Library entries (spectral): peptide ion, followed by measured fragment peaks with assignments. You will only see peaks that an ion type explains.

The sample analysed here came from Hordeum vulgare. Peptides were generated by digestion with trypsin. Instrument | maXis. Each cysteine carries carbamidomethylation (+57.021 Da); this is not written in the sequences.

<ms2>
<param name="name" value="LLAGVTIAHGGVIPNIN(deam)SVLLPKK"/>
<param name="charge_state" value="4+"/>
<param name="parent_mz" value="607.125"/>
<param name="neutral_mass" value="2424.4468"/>
<m_z>275.210 298.215 325.189 341.220 351.183 354.253 355.234 372.263 415.224 424.259 440.217 454.307 485.348 527.249 598.432 612.371 697.500 784.536 835.487 899.561 905.525 1012.646</m_z>
<RelativeIntensity>6.6 11.1 21.9 13.0 6.5 6.2 9.1 100.0 8.1 10.9 27.2 7.1 28.6 10.2 25.0 10.6 21.9 15.9 6.9 72.0 16.9 5.8</RelativeIntensity>
<assignment>"y2" "b3" "internal-IPN" "internal-LAGV" "internal-HGGV" "y3-H2O" "b4" "y3" "internal-IN(deam)SV" "internal-VIPN" "internal-PNIN(deam)" "b5" "y4" "internal-PNIN(deam)S" "y5" "y11 2+" "y6" "y7" "y16-NH3 2+" "y8" "b19-H2O 2+" "y9"</assignment>
</ms2>
Match confidence: very strong